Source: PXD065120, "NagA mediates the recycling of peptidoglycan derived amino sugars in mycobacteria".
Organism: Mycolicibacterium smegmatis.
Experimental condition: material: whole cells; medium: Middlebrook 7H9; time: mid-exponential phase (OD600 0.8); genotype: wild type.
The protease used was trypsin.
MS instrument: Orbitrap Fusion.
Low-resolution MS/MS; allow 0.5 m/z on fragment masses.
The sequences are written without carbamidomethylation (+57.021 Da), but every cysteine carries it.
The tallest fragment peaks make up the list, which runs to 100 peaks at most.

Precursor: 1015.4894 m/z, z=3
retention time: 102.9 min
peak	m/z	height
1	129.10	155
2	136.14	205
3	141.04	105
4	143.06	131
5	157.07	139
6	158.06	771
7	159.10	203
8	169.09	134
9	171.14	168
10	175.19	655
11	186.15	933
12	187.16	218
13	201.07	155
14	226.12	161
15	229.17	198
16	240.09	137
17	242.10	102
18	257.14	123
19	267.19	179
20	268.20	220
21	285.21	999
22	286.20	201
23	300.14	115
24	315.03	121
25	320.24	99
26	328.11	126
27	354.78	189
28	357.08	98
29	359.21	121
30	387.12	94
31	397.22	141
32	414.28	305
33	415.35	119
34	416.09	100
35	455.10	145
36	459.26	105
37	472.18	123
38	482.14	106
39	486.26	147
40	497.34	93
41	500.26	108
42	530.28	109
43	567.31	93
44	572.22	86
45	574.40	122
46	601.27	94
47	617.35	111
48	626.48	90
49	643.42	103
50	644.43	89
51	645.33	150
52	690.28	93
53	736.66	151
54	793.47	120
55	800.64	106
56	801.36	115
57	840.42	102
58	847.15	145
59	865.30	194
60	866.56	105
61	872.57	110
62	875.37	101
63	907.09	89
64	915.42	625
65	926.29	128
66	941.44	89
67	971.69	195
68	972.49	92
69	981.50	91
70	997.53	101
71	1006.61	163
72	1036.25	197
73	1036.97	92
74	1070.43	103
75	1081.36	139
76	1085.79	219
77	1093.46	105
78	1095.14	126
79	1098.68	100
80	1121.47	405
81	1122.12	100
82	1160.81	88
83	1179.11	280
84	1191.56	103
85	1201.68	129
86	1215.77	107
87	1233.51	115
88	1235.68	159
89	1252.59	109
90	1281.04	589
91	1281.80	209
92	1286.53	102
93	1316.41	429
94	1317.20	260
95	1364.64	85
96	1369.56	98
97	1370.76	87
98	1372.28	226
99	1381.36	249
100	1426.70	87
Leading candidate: NAVEAGFDAVELHGAHGYLLDEFLWDR (near certain, 99%)
PTMs: none | Intensity explained: 44% | Backbone bonds with an ion: 12 of 26 | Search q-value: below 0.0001 | Observed mass: 3043.446 Da
Ions assigned: 136.14 imm Y, 158.06 a2, 159.10 imm W, 169.09 b2-NH3, 175.19 y1, 186.15 b2, 267.19 b3-H2O, 268.20 b3-NH3, 285.21 b3, 397.22 b4-NH3, 414.28 b4, 415.35 b4 M+1, 459.26 y3-NH3, 875.37 b9, 915.42 y15++, 971.69 y16++, 1036.25 y17++, 1085.79 y18++, 1093.46 y8, 1121.47 y19++, 1281.04 y22++, 1316.41 y23++, 1426.70 y11